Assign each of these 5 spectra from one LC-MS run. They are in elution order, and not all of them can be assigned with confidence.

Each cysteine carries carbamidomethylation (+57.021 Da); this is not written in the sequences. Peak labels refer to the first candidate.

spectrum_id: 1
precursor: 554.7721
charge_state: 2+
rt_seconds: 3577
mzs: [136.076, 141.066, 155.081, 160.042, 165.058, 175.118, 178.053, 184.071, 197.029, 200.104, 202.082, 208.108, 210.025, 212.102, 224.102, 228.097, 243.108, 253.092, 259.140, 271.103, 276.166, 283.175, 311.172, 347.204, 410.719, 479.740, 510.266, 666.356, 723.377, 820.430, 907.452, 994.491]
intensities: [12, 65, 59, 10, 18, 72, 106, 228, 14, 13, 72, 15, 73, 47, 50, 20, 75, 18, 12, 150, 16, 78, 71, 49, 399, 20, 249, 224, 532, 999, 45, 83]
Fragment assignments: y1 +R 175.12 | y8 820.43 | y8 2+ 410.72 | y9 +S 907.45 | y10 +S 994.49 | b2 +NS 202.08 | b2-H2O 184.07 | b3-H2O 271.10 | GP internal 155.08
Top hit: NSSISGPFGSR
P(correct): 0.55
Other contenders: none close
Measured neutral mass: 1107.530 Da

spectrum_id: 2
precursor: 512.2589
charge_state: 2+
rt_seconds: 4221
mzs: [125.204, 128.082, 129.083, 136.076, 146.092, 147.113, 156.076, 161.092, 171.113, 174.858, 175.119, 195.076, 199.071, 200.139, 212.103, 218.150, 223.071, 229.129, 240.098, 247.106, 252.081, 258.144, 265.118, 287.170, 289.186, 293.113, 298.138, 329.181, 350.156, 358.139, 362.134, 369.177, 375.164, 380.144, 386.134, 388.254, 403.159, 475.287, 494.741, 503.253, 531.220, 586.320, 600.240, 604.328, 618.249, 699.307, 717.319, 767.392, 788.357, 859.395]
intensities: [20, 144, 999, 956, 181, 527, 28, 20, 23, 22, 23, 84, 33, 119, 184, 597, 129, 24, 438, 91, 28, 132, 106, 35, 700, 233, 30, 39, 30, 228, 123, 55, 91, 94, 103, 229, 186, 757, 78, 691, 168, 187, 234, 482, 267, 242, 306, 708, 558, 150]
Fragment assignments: y1 +K 147.11 | y2 +A 218.15 | y3 +A 289.19 | y4 +V 388.25 | y5 +S 475.29 | y6 +E 604.33 | y7 +Y 767.39 | y2-H2O 200.14 | y6-H2O 586.32 | b2-NH3 240.10 | b3-NH3 403.16 | b4-H2O 531.22 | b5-H2O 618.25 | b6-H2O 717.32 | b7-H2O 788.36 | b8-H2O 859.40 | a2 229.13 | p-H2O 2+ 503.25 | VA internal 171.11 | SVA internal 258.14 | YE-CO internal 265.12 | YE internal 293.11 | SVAA internal 329.18 | YES-H2O internal 362.13 | YES internal 380.14 | immonium Y 136.08
Top hit: QQYESVAAK
P(correct): 0.99
Other contenders: none close
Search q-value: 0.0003 | Protein: Vimentin (VIM, P08670) | Species: Homo sapiens | Measured neutral mass: 1022.503 Da

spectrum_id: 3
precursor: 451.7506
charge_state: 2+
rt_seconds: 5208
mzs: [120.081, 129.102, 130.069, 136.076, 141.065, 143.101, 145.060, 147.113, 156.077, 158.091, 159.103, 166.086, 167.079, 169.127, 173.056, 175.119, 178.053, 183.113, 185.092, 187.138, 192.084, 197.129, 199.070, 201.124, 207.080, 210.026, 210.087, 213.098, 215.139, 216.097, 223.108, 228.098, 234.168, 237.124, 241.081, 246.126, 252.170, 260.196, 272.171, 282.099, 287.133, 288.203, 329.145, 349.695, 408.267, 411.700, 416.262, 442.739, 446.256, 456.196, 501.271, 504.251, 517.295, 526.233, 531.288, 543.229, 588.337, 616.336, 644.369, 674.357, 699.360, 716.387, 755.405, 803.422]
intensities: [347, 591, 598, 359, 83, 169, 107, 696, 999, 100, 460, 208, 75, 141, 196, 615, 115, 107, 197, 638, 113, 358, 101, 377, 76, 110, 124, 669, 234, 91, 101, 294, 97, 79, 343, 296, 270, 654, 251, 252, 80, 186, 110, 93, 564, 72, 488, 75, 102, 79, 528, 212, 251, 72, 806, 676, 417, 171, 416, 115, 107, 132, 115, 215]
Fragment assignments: y1 +K 147.11 | y2 +L 260.20 | y4 +AD 446.26 | y5 +A 517.30 | y6 +A 588.34 | y7 +Q 716.39 | y8 +S 803.42 | y1-H2O 129.10 | y7-NH3 699.36 | y7-H2O 2+ 349.70 | p-H2O 2+ 442.74
Top hit: VSQAAADLK
P(correct): 0.99
Other contenders: none close
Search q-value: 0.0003 | Measured neutral mass: 901.487 Da

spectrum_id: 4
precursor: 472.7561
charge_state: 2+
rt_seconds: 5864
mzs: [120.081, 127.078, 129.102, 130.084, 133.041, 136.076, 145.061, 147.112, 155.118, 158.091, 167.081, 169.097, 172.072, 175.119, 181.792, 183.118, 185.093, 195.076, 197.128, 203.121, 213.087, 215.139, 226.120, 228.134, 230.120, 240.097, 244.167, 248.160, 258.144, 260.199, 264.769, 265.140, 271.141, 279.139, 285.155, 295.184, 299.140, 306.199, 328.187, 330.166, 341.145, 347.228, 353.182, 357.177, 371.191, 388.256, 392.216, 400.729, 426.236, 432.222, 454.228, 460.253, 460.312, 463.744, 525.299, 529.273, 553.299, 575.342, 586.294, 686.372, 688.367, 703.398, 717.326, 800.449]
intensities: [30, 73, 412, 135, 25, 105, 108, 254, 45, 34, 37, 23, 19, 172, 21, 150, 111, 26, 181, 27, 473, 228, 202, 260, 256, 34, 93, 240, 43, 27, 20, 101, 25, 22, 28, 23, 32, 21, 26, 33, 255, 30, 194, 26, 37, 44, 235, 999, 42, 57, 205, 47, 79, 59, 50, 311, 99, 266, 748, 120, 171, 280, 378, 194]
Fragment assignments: y1 +K 147.11 | y2 +T 248.16 | y3 +V 347.23 | y4 +L 460.31 | y5 +D 575.34 | y6 +Q 703.40 | y7 +P 800.45 | y7 2+ 400.73 | b2 +GS 145.06 | y1-H2O 129.10 | y1-NH3 130.08 | y6-NH3 686.37 | y7-NH3 2+ 392.22 | DLV internal 328.19 | PQD internal 341.15 | QDL internal 357.18 | PQDL internal 454.23 | PQDLV internal 553.30
Top hit: GSPQDLVTK
P(correct): 0.99
Other contenders: none close
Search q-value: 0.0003 | Protein: Collagen alpha-1(XII) chain (COL12A1, Q99715) | Species: Homo sapiens | Measured neutral mass: 943.498 Da

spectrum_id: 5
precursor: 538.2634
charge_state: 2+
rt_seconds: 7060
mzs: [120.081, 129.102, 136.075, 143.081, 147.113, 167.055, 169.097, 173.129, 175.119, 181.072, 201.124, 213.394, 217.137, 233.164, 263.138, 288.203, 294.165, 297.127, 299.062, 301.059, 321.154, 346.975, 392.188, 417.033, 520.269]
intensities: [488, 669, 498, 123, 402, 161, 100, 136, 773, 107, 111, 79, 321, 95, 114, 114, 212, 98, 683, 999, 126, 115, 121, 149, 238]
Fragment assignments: no assignments
Top hit: no reliable match
Measured neutral mass: 1074.512 Da

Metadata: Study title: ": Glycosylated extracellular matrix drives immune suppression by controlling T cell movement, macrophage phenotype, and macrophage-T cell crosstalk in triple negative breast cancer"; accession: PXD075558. Sample species: Homo sapiens. Cleavage enzyme: trypsin. Source instrument: Q Exactive.